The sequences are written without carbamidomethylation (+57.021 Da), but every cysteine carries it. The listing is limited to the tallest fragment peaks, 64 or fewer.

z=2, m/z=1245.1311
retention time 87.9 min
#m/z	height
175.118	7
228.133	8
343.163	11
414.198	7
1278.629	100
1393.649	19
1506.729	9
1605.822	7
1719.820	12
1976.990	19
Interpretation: VQDAVGSINVLDPTSELGRFEDK
Probability: 0.90
Mods: none
Elemental formula: C107H173N29O39
Theoretical neutral mass: 2488.2445 Da
Precursor error: +1.2 ppm
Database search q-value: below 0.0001
Precursor neutral mass: 2488.248 Da
Order not fixed by the main ion series: V1-Q2, G6-I8, P13-K23
Ions assigned:
1278.63,y11
1393.65,y12
1506.73,y13
1605.82,y14
1719.82,y15
1976.99,y18
228.13,b2
343.16,b3
414.20,b4

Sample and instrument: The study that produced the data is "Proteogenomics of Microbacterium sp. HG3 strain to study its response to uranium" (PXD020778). Taxon: Microbacterium sp. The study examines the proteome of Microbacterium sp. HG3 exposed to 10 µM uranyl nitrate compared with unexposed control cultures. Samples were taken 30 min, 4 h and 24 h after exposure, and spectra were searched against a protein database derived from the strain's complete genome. The sample: strain: HG3. The protein sample was treated with trypsin for digestion. Spectrometer: Q Exactive HF.